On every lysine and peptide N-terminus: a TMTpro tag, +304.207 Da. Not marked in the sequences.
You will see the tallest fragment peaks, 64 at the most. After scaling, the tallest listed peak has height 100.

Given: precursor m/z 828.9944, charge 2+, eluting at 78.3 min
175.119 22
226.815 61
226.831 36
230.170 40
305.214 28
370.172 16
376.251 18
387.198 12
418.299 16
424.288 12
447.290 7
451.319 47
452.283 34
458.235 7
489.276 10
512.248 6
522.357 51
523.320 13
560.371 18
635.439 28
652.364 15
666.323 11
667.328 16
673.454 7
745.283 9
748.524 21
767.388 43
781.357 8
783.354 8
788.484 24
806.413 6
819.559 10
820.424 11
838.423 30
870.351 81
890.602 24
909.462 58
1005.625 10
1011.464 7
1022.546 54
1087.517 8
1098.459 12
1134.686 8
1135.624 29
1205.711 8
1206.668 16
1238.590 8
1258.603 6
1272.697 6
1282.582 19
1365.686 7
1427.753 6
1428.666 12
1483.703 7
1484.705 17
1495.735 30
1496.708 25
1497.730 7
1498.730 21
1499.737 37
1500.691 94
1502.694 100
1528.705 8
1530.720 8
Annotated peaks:
305.214 → cleaved tag
424.288 → a1
451.319 → y1
452.283 → b1
522.357 → y2
523.320 → b2
635.439 → y3
652.364 → b3
748.524 → y4
767.388 → b4
819.559 → y5
820.424 → b5-H2O
838.423 → b5
890.602 → y6
909.462 → b6
1005.625 → y7
1022.546 → b7
1135.624 → b8
1205.711 → y9
1206.668 → b9
Candidate sequences:
* FAEDAALLAK	firm
Modifications: only the fixed ones
Error: -0.1 ppm
Share of listed intensity explained: 38%
Backbone bonds with an ion: 9 of 9

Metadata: The protease here was trypsin. These spectra were measured on Orbitrap Fusion Lumos.